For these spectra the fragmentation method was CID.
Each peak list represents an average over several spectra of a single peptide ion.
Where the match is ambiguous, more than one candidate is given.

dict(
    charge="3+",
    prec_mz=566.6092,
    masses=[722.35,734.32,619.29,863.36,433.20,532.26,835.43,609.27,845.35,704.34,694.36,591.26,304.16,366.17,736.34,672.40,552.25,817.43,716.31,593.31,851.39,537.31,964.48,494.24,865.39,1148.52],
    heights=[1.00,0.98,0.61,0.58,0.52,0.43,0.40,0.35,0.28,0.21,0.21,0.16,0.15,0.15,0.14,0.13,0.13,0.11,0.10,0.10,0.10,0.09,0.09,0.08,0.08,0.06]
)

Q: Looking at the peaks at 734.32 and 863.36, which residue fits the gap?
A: The gap equals 129.04 and corresponds to glutamate (E), which has a residue mass of 129.04.

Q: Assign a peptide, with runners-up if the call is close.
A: EVHWGLLEDSVEER, 99%

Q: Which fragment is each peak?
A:
b(6)+	722.35
y(6)+	734.32
y(5)+	619.29
y(7)+	863.36
y(3)+	433.20
y(4)+	532.26
b(7)+	835.43
b(5)+	609.27
y(7)-H2O+	845.35
b(6)-H2O+	704.34
a(6)+	694.36
b(5)-H2O+	591.26
y(2)+	304.16
b(3)+	366.17
b(4)+	552.25
b(7)-H2O+	817.43
y(6)-H2O+	716.31
b(8)+	964.48
internal HWGL	494.24
b(10)-H2O+	1148.52

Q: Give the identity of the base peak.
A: m/z 722.35 represents b(6)+, namely the first 6 residues (EVHWGL), charge 1+.

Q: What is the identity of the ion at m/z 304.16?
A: m/z 304.16: y(2)+, the last 2 residues (ER), charge 1+.

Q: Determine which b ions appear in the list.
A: b3, b4, b5, b6, b7 and b8.

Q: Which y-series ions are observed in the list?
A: y2, y3, y4, y5, y6 and y7.